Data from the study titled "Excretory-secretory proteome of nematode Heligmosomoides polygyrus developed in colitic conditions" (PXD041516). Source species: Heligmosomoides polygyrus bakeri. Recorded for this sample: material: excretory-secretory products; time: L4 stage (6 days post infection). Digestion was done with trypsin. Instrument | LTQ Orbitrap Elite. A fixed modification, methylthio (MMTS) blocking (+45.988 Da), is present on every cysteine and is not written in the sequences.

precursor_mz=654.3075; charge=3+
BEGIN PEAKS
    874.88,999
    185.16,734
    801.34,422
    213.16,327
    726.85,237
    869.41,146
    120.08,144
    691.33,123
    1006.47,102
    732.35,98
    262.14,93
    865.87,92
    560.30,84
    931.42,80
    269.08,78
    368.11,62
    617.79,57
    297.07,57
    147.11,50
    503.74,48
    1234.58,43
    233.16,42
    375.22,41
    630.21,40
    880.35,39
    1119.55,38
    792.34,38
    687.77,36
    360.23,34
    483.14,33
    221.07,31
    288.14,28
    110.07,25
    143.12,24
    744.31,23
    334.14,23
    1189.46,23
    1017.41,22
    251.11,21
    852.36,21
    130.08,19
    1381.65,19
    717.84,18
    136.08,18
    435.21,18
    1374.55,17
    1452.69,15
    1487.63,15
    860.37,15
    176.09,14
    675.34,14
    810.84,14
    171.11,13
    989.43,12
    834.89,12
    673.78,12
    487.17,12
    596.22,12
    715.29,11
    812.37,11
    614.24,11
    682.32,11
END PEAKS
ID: VIFCAFDIHHGDGQLDK - 99%
Mods: only the fixed ones; Calculated monoisotopic mass: 1959.8971 Da; Share of listed intensity explained: 89%; Cleavages seen: 15 of 16; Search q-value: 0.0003; Precursor neutral mass: 1959.901 Da
Ions assigned:
147.11 y_1 +K
262.14 y_2 +D
375.22 y_3 +L
560.30 y_5 +GQ
675.34 y_6 +D
732.35 y_7 +G
869.41 y_8 +H
435.21 y_8++
1006.47 y_9 +H
503.74 y_9++
1119.55 y_10 +I
1234.58 y_11 +D
617.79 y_11++
1381.65 y_12 +F
691.33 y_12++
1452.69 y_13 +A
726.85 y_13++
801.34 y_14++ +C
874.88 y_15++ +F
931.42 y_16++ +I
213.16 b_2 +VI
360.23 b_3 +F
130.08 y_1-NH3
682.32 y_12-H2O++
717.84 y_13-H2O++
792.34 y_14-H2O++
865.87 y_15-H2O++
185.16 a_2
269.08 internal FC-CO
297.07 internal FC
334.14 internal AFD
368.11 internal FCA
483.14 internal CAFD
110.07 Imm-H
120.08 Imm-F